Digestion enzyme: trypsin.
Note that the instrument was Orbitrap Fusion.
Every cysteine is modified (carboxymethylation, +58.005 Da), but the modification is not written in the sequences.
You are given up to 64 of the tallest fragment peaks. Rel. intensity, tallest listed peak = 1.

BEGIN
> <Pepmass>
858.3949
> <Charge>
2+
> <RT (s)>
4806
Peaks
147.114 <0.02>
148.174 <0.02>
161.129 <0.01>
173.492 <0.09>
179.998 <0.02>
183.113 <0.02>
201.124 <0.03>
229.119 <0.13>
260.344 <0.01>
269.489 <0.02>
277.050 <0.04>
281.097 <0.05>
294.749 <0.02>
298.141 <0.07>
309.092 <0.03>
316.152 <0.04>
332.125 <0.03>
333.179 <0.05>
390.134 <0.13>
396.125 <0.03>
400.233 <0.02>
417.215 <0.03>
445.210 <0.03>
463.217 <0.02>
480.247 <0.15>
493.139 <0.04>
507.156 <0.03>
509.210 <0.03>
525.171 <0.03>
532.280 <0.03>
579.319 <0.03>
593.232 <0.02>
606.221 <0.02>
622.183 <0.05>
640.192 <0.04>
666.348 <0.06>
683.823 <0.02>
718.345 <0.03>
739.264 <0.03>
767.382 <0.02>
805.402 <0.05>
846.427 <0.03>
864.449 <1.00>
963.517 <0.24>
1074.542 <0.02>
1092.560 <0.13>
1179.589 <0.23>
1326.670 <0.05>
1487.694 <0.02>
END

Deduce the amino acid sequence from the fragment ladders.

Precursor record: m/z 858.3949 | charge 2+ | neutral mass 1714.775 Da.

y ladder, starting at 19.018 for water plus a proton, read from the C-terminus:
y1 147.114: +128.096 = K
y(n) 333.179: +186.065 = possibly W, or A + D, or E + G (order not shown)
y(n) 480.247: +147.068 = F
y(n) 579.319: +99.072 = V
y(n) 666.348: +87.029 = S
y(n) 864.449: +198.101 = possibly P + T (order not shown)
y(n) 963.517: +99.068 = V
y(n) 1092.560: +129.043 = E
y(n) 1179.589: +87.029 = S
y(n) 1326.670: +147.081 = F
y(n) 1487.694: +161.024 = C(+58.01)
The whole peptide (MH+) lies 228.09 above the last y ion, matching possibly M + P, or N + N (order not shown)

The b ladder begins at 1.007 (a proton) and is read from the N-terminus:
b2 229.119: +228.112 = possibly D + L/I, or E + V, or M + P (order not shown)
b3 390.134: +161.015 = C(+58.01)

These singly charged ions give only part of the sequence: [gap 228.112]CFSEV[gap 198.101]SVF[gap 186.065]K.

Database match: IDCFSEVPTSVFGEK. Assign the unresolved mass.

ID weighs 228.111, for the gap of 228.112.
PT weighs 198.100, for the gap of 198.101.
GE weighs 186.064, for the gap of 186.065.
Its calculated mass is 1714.776 Da, and the precursor gives 1714.775.

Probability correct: 99%
Peaks accounted for:
  147.114 y1
  201.124 a2
  229.119 b2
  277.050 int(DC)
  281.097 int(CF-CO)
  309.092 int(CF)
  316.152 y3-NH3
  333.179 y3
  390.134 b3
  396.125 int(CFS)
  463.217 y4-NH3
  480.247 y4
  525.171 int(CFSE)
  532.280 int(PTSVF)
  579.319 y5
  606.221 b5-H2O
  666.348 y6
  864.449 y8
  963.517 y9
  1074.542 y10-H2O
  1092.560 y10
  1179.589 y11
  1326.670 y12
  1487.694 y13